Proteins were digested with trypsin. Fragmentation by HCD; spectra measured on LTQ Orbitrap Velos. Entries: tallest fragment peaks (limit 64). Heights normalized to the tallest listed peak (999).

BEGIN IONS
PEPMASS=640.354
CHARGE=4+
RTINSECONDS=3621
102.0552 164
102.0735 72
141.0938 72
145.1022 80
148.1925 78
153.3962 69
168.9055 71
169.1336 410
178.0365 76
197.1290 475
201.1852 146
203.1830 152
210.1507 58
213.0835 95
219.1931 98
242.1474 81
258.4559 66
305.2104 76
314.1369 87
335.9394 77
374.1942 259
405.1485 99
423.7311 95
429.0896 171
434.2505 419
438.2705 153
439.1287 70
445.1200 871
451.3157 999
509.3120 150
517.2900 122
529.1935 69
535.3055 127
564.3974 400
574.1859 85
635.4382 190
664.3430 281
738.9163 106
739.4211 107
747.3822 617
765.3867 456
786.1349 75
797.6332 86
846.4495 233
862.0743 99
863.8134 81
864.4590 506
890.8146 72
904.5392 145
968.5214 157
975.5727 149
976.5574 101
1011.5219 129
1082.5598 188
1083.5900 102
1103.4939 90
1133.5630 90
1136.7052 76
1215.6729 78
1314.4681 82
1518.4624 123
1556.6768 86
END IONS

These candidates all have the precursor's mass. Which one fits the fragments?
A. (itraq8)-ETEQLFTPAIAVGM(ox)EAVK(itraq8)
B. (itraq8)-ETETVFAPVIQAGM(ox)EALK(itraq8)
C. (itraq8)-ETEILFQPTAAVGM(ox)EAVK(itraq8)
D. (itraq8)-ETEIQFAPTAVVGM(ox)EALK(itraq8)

The peptide is (itraq8)-ETETVFAPVIQAGM(ox)EALK(itraq8) (B).

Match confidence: secure
Identified fragments: [(102.0552, "immonium E"), (169.1336, "int(PV-CO)"), (197.1290, "int(PV)"), (242.1474, "int(IQ)"), (305.2104, "intact tag"), (434.2505, "b1+"), (438.2705, "int(PVIQ)"), (451.3157, "y1+"), (509.3120, "int(PVIQA)"), (517.2900, "b2-H2O+"), (535.3055, "b2+"), (564.3974, "y2+"), (635.4382, "y3+"), (664.3430, "b3+"), (738.9163, "y11++"), (739.4211, "y11++ isotope"), (747.3822, "b4-H2O+"), (765.3867, "b4+"), (846.4495, "b5-H2O+"), (864.4590, "b5+"), (904.5392, "y6-CH4SO+"), (968.5214, "y6+"), (975.5727, "y7-CH4SO+"), (1011.5219, "b6+"), (1082.5598, "b7+")]